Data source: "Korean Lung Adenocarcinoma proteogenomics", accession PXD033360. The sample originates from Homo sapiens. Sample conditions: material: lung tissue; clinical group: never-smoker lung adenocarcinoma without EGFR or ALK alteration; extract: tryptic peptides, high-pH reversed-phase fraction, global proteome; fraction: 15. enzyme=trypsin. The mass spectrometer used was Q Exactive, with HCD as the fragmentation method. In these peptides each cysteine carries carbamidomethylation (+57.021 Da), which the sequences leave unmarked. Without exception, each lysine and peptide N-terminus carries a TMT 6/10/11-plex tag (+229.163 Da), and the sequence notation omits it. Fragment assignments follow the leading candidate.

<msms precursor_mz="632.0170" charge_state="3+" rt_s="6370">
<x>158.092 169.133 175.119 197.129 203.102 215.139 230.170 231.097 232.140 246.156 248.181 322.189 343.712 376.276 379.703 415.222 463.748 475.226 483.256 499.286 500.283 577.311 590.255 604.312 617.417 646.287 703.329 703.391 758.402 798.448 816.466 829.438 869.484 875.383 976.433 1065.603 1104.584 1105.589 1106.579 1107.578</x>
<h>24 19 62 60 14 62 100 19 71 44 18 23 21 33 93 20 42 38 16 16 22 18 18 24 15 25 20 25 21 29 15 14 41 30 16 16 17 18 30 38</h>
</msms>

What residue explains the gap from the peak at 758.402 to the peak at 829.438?
The gap comes to 71.036. The residue that fits is alanine (A), residue mass 71.037.

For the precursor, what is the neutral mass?
Multiplying (m/z − 1.00728) by 3 gives a neutral mass of 1893.029 Da.

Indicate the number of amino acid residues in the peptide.
Peptide length = 15 residues.

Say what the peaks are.
175.119: y1, 500.283: y4, 798.448: y7, 869.484: y8, 1065.603: y10, 322.189: b3++, 758.402: b4, 379.703: b4++, 829.438: b5, 415.222: b5++, 463.748: b6++, 577.311: b9++, 158.092: y1-NH3, 483.256: y4-NH3, 230.170: whole tag

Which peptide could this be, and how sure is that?
REQDAPVAGLQPVER
Match probability: 99%

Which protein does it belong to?
Latent-transforming growth factor beta-binding protein 2 (LTBP2, Q14767), residues 73 to 87.

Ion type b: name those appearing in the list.
b3, b4, b5, b6 and b9.